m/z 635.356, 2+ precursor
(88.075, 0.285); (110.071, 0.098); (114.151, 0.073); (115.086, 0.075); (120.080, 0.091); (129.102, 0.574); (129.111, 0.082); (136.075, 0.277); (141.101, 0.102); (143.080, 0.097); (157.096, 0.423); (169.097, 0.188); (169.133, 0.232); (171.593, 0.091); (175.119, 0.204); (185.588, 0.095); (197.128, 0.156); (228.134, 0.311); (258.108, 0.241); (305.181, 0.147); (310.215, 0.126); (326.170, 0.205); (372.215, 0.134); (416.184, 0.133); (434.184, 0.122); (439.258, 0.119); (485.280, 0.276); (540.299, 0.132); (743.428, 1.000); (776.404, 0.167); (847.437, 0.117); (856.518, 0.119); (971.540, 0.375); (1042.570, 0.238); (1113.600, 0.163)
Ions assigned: 305.181 (y3), 743.428 (y7), 372.215 (y7++), 856.518 (y8), 971.540 (y9), 1042.570 (y10), 1113.600 (y11), 157.096 (b2), 228.134 (b3), 129.102 (a2), 115.086 (internal-AA-CO), 143.080 (internal-AA), 169.133 (internal-PV-CO), 197.128 (internal-PV), 258.108 (internal-AAD), 326.170 (internal-DLP), 540.299 (internal-PVELT)
Proposed peptide: GVAADLPVELTGK (confidence 0.99)
Chemical formula: C56H96N14O19; Calculated monoisotopic mass: 1268.6976 Da; Explained intensity: 64%; Backbone bonds with an ion: 6 of 12; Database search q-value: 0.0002; Neutral mass: 1268.697 Da; Residues whose order the peaks leave open: G1-V2, P7-L10, T11-K13

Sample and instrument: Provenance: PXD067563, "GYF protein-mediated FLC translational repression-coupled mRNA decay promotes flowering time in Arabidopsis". Sampled organism(s): Arabidopsis thaliana. For digestion, trypsin was used. Measured on Orbitrap Eclipse (HCD).